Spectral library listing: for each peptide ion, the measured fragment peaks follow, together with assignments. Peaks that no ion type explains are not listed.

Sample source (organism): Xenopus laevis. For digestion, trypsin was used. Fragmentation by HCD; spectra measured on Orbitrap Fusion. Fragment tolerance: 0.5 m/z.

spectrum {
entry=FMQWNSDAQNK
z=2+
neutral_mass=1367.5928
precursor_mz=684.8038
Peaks
129.15 10000 "y1-H2O",
147.11 5390 "y1",
159.11 4084 "W immonium",
251.09 9742 "a2",
261.16 3785 "y2",
279.07 2661 "b2",
407.12 2699 "b3",
575.18 2016 "y5 or b4-H2O",
662.28 4080 "y6",
776.32 5954 "y7",
777.30 3089 "y7 13C",
881.31 1573 "a7",
962.44 6385 "y8",
963.43 4060 "y8 13C",
1090.40 2408 "y9 or b9-H2O"
}
Reliability: 99%

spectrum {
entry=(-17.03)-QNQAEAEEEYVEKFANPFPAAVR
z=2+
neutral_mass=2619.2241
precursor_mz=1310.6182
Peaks
175.07 1708 "y1",
226.28 1527 "b2",
354.15 10000 "b3",
408.25 1910 "b4-NH3",
425.18 8969 "b4",
513.24 5128 "y5",
514.26 1657 "y5 13C",
537.01 2564 "b5-NH3",
554.17 4689 "b5",
555.06 1585 "b5 13C",
625.28 2886 "b6",
754.04 4897 "b7",
755.20 1811 "b7 13C",
757.49 7738 "y7",
758.46 1863 "y7 13C",
871.48 6393 "y8",
934.25 2095 "y16++",
942.58 6684 "y9",
943.44 2952 "y9 13C",
998.59 1981 "y17++",
1034.24 2808 "y18++",
1089.48 5368 "y10",
1090.59 2507 "y10 13C",
1217.66 3892 "y11",
1301.60 2189 "parent-H2O++",
1346.57 8832 "y12",
1347.56 2202 "y12 13C",
1445.68 3783 "y13",
1446.70 1274 "y13 13C",
1608.68 2711 "y14",
1609.82 1311 "y14 13C",
1749.65 1533 "b15"
}
Reliability: 99%

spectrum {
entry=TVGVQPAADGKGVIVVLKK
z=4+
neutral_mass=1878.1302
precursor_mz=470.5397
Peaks
129.11 8745 "y1-H2O",
173.10 10000 "a2",
201.11 2135 "b2",
258.15 1578 "b3",
275.14 1705 "y2",
357.17 1001 "b4",
388.31 1650 "y3",
485.23 944 "b5",
487.35 1755 "y4",
502.61 1074 "y15-H2O+++ or y15-NH3+++",
520.92 757 "y10++",
586.37 1104 "y5",
613.99 1541 "y12++",
649.54 1355 "y13++",
698.00 4402 "y14++",
762.44 266 "y15++",
855.55 1262 "y8",
856.56 646 "y8 13C",
1040.74 397 "y10",
1041.75 235 "y10 13C",
1155.78 308 "y11",
1156.79 171 "y11 13C",
1226.69 179 "y12",
1227.83 116 "y12 13C"
}
Reliability: 99%